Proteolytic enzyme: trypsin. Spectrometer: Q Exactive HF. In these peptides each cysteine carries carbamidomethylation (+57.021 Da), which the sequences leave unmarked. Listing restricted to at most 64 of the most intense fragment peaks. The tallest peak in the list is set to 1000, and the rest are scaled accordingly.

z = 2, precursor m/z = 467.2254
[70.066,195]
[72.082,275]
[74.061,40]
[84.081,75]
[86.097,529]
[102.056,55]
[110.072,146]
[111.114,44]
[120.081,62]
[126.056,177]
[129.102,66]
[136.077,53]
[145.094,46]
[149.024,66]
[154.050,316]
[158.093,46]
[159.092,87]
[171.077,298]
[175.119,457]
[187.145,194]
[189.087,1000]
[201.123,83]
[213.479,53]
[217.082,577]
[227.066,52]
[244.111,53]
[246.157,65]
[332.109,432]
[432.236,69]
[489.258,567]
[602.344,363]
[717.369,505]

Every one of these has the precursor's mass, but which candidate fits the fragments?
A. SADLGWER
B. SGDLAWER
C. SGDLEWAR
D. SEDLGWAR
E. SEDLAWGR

D, peptide SEDLGWAR.

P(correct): 99%
Fragment ions:
| m/z | ion |
|---|---|
| 175.119 | y1+ |
| 246.157 | y2+ |
| 432.236 | y3+ |
| 489.258 | y4+ |
| 602.344 | y5+ |
| 717.369 | y6+ |
| 217.082 | b2+ |
| 332.109 | b3+ |
| 158.093 | y1-NH3+ |
| 189.087 | a2+ |
| 244.111 | int GW |
| 86.097 | imm. L/I |
| 102.056 | imm. E |
| 159.092 | imm. W |